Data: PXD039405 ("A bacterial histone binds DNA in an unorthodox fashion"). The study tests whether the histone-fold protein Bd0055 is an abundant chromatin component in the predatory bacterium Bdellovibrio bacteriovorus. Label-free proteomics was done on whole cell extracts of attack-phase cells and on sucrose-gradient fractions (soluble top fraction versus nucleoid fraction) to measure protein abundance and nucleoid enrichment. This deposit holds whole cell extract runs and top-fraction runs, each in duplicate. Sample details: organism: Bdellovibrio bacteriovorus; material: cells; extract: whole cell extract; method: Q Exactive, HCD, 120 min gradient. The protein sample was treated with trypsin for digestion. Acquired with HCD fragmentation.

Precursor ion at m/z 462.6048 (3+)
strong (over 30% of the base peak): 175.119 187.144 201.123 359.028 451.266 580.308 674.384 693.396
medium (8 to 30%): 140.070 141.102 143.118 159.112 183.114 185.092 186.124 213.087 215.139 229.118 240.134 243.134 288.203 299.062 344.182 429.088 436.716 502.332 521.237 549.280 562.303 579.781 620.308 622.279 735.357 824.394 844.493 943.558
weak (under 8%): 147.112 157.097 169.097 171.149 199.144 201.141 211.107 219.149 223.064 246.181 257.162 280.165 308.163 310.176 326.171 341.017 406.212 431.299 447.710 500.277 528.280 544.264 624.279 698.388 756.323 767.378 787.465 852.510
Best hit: TIEVVGIGDAK[Carbamidomethyl]VK, good
Formula: C61H108N16O20 | Error: -0.0 ppm | Backbone bonds with an ion: 10 of 12 | Organism: Bdellovibrio bacteriovorus | Precursor neutral mass: 1384.793 Da | Order not fixed by the main ion series: T1-I2, G8-D9
Peak labels:
y(1): 147.112
y(2): 246.181
y(3): 431.299
y(4): 502.332
y(6): 674.384
y(7): 787.465
y(8): 844.493
y(9): 943.558
b(2): 215.139
b(3): 344.182
b(3)-H2O: 326.171
b(11)-NH3(2+): 562.303
a(2): 187.144